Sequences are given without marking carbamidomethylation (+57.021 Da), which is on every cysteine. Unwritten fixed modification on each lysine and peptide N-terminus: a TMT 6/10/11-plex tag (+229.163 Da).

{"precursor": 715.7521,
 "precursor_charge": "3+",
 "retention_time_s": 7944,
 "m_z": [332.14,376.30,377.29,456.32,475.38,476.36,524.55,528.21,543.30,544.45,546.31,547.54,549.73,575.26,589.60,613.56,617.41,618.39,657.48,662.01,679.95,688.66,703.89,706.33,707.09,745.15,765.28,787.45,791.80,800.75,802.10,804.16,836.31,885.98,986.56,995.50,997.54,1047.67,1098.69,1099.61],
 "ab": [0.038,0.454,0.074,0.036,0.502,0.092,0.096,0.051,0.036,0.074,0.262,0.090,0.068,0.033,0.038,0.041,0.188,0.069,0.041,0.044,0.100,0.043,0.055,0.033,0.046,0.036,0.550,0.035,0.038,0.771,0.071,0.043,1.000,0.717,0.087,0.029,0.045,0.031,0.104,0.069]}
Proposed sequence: LISPPMETPYAVAAVK, probability 99%
PTMs: only the fixed ones | Molecular formula: C94[13C]8H167N19[15N]2O26S | Calculated mass: 2144.2321 Da | Precursor error: +1.1 ppm | Share of listed intensity explained: 86% | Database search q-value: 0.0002 | Protein match: Translation initiation factor eIF2B subunit alpha (PAPYR_1308, A0ABQ8USM2) | Protein positions: 17-32 | Taxon: Paratrimastix pyriformis
Marked peaks: {"y1": 376.30, "y1 isotope": 377.29, "b2": 456.32, "y2": 475.38, "y2 isotope": 476.36, "y8²⁺": 524.55, "b3": 543.30, "y3": 546.31, "b8²⁺": 549.73, "y4": 617.41, "y4 isotope": 618.39, "b10²⁺": 679.95, "b12²⁺": 765.28, "y6": 787.45, "b13²⁺": 800.75, "y13²⁺": 802.10, "b14²⁺": 836.31, "b15²⁺": 885.98, "b7": 997.54, "y8": 1047.67, "b8": 1098.69, "b8 isotope": 1099.61}

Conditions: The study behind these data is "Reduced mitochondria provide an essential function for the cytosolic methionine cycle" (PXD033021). Biological source: Paratrimastix pyriformis. The study maps the subcellular proteome of the free-living anaerobic flagellate Paratrimastix pyriformis, which has reduced mitochondria, using LOPIT. Differential centrifugation fractions were TMT-labelled, pooled into one multiplex and split into high-pH reversed-phase fractions, to assign proteins to organelles including those of one-carbon folate metabolism. Conditions of this sample: material: cells; tmt channels: differential centrifugation subcellular fractions (LOPIT). Protease for the digest: trypsin. Instrument: Orbitrap Fusion (fragmentation by CID). The fragment scans are low resolution (about ±0.5 m/z).